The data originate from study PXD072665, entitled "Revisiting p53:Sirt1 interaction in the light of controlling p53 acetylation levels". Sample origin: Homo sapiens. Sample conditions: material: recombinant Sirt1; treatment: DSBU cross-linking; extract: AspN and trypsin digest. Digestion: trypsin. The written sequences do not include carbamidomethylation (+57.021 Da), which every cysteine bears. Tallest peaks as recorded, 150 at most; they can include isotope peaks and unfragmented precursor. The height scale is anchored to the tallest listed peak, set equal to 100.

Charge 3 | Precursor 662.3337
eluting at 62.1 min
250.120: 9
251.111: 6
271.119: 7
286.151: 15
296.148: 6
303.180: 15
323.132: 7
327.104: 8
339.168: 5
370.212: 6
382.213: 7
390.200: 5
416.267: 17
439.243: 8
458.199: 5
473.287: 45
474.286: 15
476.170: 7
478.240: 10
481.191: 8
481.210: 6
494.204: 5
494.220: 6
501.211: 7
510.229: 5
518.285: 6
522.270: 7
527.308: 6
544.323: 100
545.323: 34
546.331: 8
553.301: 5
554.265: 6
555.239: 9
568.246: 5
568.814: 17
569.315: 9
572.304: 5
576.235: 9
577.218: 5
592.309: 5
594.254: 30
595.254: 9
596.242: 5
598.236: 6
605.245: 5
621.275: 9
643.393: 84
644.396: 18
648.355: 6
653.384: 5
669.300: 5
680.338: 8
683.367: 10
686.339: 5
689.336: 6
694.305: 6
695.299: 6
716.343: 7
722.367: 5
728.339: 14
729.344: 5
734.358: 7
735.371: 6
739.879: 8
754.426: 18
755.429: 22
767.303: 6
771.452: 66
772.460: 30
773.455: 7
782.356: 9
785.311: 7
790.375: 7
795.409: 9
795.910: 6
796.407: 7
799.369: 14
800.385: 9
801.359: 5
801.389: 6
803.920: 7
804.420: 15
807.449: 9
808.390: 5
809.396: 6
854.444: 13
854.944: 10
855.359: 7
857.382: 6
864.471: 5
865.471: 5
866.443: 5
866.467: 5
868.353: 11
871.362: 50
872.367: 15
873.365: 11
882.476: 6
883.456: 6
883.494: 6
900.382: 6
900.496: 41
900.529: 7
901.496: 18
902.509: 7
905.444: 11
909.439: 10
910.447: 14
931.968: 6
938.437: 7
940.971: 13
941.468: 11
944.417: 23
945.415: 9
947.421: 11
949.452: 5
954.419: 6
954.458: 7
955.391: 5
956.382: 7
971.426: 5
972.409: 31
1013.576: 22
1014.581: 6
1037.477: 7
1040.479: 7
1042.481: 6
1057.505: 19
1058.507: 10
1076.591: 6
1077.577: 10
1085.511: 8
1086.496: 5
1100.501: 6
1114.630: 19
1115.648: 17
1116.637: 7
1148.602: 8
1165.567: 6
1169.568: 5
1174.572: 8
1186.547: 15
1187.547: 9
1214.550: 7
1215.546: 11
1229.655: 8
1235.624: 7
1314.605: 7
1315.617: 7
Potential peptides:
1. NYTQNIDTLEQVAGIQR, carrying a sodium ion in place of a proton (+21.982 Da) at an undetermined site (90%)
From protein: NAD-dependent protein deacetylase sirtuin-1 (SIRT1, Q96EB6)
Position in protein: 342-358
Measured neutral mass: 1983.979 Da
Fragment annotation: 544.323: y5+; 643.393: y6+; 771.452: y7+; 871.362: b7+; 473.287: y4+; 900.496: y8+; 545.323: y5+ isotope; 972.409: b8+; 772.460: y7+ isotope; 944.417: a8+; 1013.576: y9+; 1114.630: y10+; 754.426: y7-NH3+; 901.496: y8+ isotope; 644.396: y6+ isotope; 416.267: y3+; 872.367: b7+ isotope; 474.286: y4+ isotope; 286.151: y2-NH3+; 303.180: y2+; 1186.547: a10+; 854.444: y15++; 873.365: b7+ 2nd isotope; 854.944: y15++ isotope; 795.409: y14-NH3++; 945.415: a8+ isotope; 621.275: b5+; 1187.547: a10+ isotope; 250.120: a2+; 739.879: y13++; 546.331: y5+ 2nd isotope; 481.191: int(D(+21.98)TLE); 803.920: y14++; 796.407: y14-NH3++ 2nd isotope; 1214.550: b10+; 734.358: b6+; 716.343: b6-H2O+; 882.476: y8-H2O+; 370.212: int(AGIQ); 1014.581: y9+ isotope; 795.910: y14-NH3++ isotope; 955.391: b8-NH3+